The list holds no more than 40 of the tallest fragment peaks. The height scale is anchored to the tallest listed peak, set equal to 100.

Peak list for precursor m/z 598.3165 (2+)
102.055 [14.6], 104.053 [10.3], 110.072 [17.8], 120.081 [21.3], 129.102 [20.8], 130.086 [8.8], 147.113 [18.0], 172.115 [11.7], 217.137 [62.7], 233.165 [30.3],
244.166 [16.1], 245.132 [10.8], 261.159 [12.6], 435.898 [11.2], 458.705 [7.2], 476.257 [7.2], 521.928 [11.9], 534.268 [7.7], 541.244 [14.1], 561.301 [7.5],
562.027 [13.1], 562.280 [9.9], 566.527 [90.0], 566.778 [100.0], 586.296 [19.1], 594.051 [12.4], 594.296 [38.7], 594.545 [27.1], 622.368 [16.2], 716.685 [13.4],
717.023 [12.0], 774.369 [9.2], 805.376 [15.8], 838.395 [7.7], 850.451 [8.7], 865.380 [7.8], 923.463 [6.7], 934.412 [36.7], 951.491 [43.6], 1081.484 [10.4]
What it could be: {"MITNNPHLQK": "very likely"}
Intensity explained: 27%
Cleavages seen: 4 of 9
Observed mass: 1194.618 Da
Labelled peaks:
102.055 [14.6] = unknown, 104.053 [10.3] = immonium M, 110.072 [17.8] = immonium H, 120.081 [21.3] = unknown, 129.102 [20.8] = y1-H2O, 130.086 [8.8] = y1-NH3, 147.113 [18.0] = y1, 172.115 [11.7] = unknown, 217.137 [62.7] = a2, 233.165 [30.3] = unknown,
244.166 [16.1] = unknown, 245.132 [10.8] = b2, 261.159 [12.6] = unknown, 435.898 [11.2] = unknown, 458.705 [7.2] = unknown, 476.257 [7.2] = y8²⁺, 521.928 [11.9] = unknown, 534.268 [7.7] = unknown, 541.244 [14.1] = unknown, 561.301 [7.5] = unknown,
562.027 [13.1] = unknown, 562.280 [9.9] = unknown, 566.527 [90.0] = unknown, 566.778 [100.0] = unknown, 586.296 [19.1] = unknown, 594.051 [12.4] = unknown, 594.296 [38.7] = unknown, 594.545 [27.1] = unknown, 622.368 [16.2] = y5, 716.685 [13.4] = unknown,
717.023 [12.0] = unknown, 774.369 [9.2] = unknown, 805.376 [15.8] = unknown, 838.395 [7.7] = unknown, 850.451 [8.7] = y7, 865.380 [7.8] = unknown, 923.463 [6.7] = unknown, 934.412 [36.7] = unknown, 951.491 [43.6] = y8, 1081.484 [10.4] = unknown

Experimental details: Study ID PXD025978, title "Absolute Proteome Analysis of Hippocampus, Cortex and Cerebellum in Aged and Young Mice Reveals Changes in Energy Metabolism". The sample comes from Mus musculus. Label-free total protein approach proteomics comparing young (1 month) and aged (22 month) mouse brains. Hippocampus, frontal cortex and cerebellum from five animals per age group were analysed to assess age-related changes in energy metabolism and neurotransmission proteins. Sample details: strain: C57BL/10J; extract: SDS lysate, MED FASP LysC and trypsin digest. Digestion: trypsin. The mass spectrometer used was Q Exactive HF, with HCD as the fragmentation method.